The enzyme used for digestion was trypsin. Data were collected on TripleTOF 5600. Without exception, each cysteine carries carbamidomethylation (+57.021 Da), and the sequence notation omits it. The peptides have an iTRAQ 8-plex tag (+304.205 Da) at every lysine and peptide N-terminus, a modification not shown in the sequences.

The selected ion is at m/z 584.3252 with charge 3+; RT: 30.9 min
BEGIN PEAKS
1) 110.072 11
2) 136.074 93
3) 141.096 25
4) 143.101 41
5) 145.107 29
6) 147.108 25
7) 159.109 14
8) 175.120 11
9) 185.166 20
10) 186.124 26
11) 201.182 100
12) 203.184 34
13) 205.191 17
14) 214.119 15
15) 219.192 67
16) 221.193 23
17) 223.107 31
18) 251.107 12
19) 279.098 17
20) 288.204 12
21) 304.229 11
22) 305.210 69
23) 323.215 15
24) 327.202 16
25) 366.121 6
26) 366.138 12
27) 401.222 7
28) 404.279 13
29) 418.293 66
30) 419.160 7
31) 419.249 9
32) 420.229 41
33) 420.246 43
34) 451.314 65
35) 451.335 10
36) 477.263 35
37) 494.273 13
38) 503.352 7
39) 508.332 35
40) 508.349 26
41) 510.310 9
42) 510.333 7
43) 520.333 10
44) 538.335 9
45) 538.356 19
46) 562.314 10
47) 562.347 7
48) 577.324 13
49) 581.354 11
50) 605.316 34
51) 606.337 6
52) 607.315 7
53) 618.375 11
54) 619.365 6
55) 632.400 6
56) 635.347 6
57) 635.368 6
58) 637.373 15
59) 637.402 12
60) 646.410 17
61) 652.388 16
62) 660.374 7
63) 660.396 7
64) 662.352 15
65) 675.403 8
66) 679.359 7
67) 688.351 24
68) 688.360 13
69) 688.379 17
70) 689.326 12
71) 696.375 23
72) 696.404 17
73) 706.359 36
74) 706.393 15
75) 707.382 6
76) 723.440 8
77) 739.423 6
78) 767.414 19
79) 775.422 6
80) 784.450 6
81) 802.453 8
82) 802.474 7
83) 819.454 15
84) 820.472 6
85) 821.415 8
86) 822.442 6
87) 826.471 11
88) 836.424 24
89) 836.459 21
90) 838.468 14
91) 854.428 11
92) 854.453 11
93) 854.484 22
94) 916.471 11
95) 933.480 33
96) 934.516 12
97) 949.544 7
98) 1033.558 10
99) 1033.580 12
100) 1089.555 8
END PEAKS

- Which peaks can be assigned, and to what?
  imm. Y 136.074, intact tag 305.210, b1 418.293, y1 451.314, y2 508.332, b2 581.354, y3-H2O 619.365, y3 637.373, b3 696.375, a4 739.423, b4 767.414, y4 784.450, b5-H2O 836.424, b5 854.453

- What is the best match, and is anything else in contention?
  LYDASLFEGK [90%]

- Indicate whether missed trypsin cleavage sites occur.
  No.

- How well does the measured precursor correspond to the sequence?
  The theoretical value, m/z 584.3327, yields a relative error of -12.8 ppm.